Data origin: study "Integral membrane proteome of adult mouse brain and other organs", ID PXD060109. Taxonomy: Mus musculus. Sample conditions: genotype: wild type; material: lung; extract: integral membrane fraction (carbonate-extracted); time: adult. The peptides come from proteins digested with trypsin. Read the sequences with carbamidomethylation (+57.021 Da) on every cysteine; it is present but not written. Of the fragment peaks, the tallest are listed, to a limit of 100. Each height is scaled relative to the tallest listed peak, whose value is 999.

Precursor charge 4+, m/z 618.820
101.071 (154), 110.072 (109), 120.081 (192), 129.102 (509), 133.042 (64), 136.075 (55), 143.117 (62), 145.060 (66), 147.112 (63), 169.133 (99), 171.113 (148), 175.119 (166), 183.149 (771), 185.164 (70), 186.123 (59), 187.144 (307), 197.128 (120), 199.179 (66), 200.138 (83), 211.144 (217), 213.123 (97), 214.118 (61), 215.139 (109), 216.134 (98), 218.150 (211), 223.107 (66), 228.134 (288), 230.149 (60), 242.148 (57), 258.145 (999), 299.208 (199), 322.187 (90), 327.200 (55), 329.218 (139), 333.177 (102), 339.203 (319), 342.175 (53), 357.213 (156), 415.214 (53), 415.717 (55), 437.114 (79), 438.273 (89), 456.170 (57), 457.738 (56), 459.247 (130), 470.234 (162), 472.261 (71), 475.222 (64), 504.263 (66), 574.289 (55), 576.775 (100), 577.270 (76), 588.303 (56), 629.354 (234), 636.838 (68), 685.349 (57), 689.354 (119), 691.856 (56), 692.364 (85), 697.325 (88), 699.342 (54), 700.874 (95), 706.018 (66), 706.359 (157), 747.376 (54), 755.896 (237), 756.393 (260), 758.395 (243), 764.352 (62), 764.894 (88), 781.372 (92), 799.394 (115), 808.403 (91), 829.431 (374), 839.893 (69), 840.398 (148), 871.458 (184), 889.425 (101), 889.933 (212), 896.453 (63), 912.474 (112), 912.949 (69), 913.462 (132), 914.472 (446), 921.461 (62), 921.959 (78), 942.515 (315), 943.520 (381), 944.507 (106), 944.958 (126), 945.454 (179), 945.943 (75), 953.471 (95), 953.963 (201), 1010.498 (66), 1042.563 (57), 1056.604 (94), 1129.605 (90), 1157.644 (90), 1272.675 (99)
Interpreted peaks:
  101.071 imm(Q)
  110.072 imm(H)
  120.081 imm(F)
  129.102 y1-H2O+
  133.042 imm(C(cam))
  145.060 b2+
  147.112 y1+
  200.138 y2-H2O+
  218.150 y2+
  230.149 a3+
  258.145 b3+
  329.218 a4+
  333.177 y3+
  339.203 b4-H2O+
  357.213 b4+
  437.114 int(CEM(+15.99))
  438.273 int(VPIQ)
  457.738 y8++
  470.234 y4+
  697.325 int(PSIFHD)
  706.018 y18+++
  799.394 y7-H2O+
  839.893 y14++
  889.425 y15++
  889.933 y15++ 13C
  896.453 y8-H2O+
  914.472 y8+
  921.461 y16-CH4SO++
  921.959 y16-CH4SO++ 13C
  944.958 y16-NH3++
  945.454 y16-NH3++ 13C
  953.471 y16++
  1042.563 y9+
  1129.605 y10+
Plausible peptides: {"SGLVPIQVCEM(+15.99)LSKPSIFHDAK": "99%"}
Mods: oxidation on M11 | Formula: C109H178N28O33S2 | Monoisotopic mass: 2471.2553 Da | Intensity explained: 39% | Cleavages seen: 13 of 21 | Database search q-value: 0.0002 | Protein match: Platelet endothelial cell adhesion molecule (Pecam1, Q08481) | Residues: 386-407 | Order not shown by the fragments: S1-G2, P5-I6, C9-L12, P15-F18
Another precursor seems to contribute: IGGVQQDTILAEGLHFR/3 at m/z 618.67, with b2+ 171.113, y1+ 175.119, b3+ 228.134, y2+ 322.187, b4+ 327.200, y3+ 459.247, y5+ 629.354, y6+ 758.395, y7+ 829.431, b9+ 912.474, y8+ 942.515